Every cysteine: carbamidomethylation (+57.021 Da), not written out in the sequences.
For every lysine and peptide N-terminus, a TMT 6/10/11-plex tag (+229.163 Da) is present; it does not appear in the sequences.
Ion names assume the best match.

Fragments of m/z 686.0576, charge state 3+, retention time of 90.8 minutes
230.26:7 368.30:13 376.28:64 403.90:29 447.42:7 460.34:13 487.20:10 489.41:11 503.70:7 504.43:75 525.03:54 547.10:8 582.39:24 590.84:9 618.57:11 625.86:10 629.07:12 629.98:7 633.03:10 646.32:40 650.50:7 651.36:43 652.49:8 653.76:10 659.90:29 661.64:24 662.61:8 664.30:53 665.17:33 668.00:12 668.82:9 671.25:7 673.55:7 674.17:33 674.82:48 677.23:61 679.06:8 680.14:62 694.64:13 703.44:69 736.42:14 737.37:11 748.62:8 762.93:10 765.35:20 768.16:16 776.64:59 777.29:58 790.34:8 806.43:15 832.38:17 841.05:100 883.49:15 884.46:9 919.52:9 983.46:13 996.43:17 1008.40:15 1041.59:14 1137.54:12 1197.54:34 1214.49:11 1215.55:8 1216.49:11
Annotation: y1 +K (376.28); y2 +Q (504.43); y3 +F (651.36); y4 +N (765.35); y5++ +Q (447.42); y6 +D (1008.40); y7 +E (1137.54); y8++ +L (625.86); y9++ +A (661.64); b4 (664.30); b5++ +A (368.30); b6 +A (806.43); b6++ (403.90); b7 +L (919.52); b7++ (460.34); b8++ +E (525.03); b9++ +D (582.39); b10++ +Q (646.32); b11++ +N (703.44); b12++ +F (776.64); b13++ +Q (841.05); y2-NH3 (487.20); precursor-H2O+++ (680.14); y3 M+1 (652.49)
Match: HLAIAALEDQNFQK
Confidence in the match: 99%
Competing matches: -
Mods: only the fixed ones
Elemental formula: C87[13C]8H152N22[15N]2O26
Error: -0.4 ppm
Protein match: Leucine-rich repeat and immunoglobulin-like domain-containing nogo receptor-interacting protein 3 (Lingo3, Q6GQU6)
Residues: 206-219
Organism: Mus musculus
Precursor neutral mass: 2055.151 Da
Stretches of unproven order: H1-I4

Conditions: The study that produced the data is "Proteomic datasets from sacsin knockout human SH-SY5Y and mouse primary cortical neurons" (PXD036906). The sample was obtained from Mus musculus. Cleavage enzyme: trypsin. Fragmentation: CID. Expect fragment mass errors of up to 0.5 m/z.